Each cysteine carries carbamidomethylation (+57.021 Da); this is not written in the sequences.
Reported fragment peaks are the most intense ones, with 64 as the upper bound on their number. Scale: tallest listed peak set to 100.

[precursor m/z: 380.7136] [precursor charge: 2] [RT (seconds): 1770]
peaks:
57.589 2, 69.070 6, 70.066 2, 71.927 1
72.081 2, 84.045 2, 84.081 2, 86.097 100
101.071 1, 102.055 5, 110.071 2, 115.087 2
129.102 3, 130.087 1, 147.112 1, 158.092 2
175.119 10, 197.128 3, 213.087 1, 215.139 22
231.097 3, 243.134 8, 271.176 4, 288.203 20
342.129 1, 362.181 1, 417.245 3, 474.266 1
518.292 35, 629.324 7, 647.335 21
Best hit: LEAGDKK
Probability: 0.40
Could also be: LEAQATK (prob. 0.15)
Precursor neutral mass: 759.413 Da
Fragment annotation (top candidate): 84.045 is immonium E-18, 84.081 is immonium K-17, 86.097 is immonium L/I, 102.055 is immonium E, 129.102 is y1-18, 130.087 is y1-17, 147.112 is y1, 215.139 is a2, 243.134 is b2, 518.292 is y5, 629.324 is y6-18, 647.335 is y6

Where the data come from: The material is from Mus musculus. Sample conditions: material: whole brain; genotype: microglia-specific Grb2 knockout (Cx3cr1-Cre Grb2 fl/fl); health: hydrocephalus. Digestion enzyme: trypsin. Acquisition details: instrument Q Exactive Plus, fragmentation HCD.